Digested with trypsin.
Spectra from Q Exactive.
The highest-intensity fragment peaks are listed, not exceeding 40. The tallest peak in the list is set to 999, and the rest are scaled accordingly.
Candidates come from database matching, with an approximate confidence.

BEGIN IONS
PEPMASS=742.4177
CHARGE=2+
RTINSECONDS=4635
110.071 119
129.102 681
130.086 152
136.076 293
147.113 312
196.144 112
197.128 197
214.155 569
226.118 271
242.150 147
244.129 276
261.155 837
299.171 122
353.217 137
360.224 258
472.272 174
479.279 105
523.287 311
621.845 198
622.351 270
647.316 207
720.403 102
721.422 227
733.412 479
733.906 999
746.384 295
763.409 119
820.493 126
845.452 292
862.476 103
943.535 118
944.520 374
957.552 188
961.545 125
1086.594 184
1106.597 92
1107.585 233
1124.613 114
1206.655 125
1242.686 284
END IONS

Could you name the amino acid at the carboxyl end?
Lysine (K)

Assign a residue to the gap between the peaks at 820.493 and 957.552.
The separation is 137.059, consistent with histidine (H) at residue mass 137.059.

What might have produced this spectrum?
QIGVEHVVVYVNK
Est. probability: 0.99

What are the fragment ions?
110.07 (Imm-H), 129.10 (y1-H2O), 130.09 (y1-NH3), 136.08 (Imm-Y), 147.11 (y1), 214.16 (a2), 242.15 (b2), 244.13 (y2-NH3), 261.16 (y2), 299.17 (b3), 360.22 (y3), 472.27 (b9-H2O²⁺), 479.28 (y8²⁺), 523.29 (y4), 621.85 (y11²⁺), 622.35 (y5), 647.32 (b6-NH3), 721.42 (y6), 733.41 (precursor-H2O²⁺), 733.91 (precursor-NH3²⁺), 746.38 (b7-NH3), 763.41 (b7), 820.49 (y7), 845.45 (b8-NH3), 862.48 (b8), 943.54 (b9-H2O), 944.52 (b9-NH3), 957.55 (y8), 961.55 (b9), 1086.59 (y9), 1106.60 (b10-H2O), 1107.59 (b10-NH3), 1124.61 (b10), 1206.66 (b11-NH3), 1242.69 (y11)

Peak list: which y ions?
y1, y2, y3, y4, y5, y6, y7, y8, y9 and y11.

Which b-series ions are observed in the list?
b2, b3, b7, b8, b9 and b10.

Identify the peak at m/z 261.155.
mz=261.155; ion=y2; description=the last 2 residues (NK), charge 1+

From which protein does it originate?
Elongation factor Tu, mitochondrial (TUFM, P49411, Homo sapiens), residues 173 to 185 (shared; other genes: 1).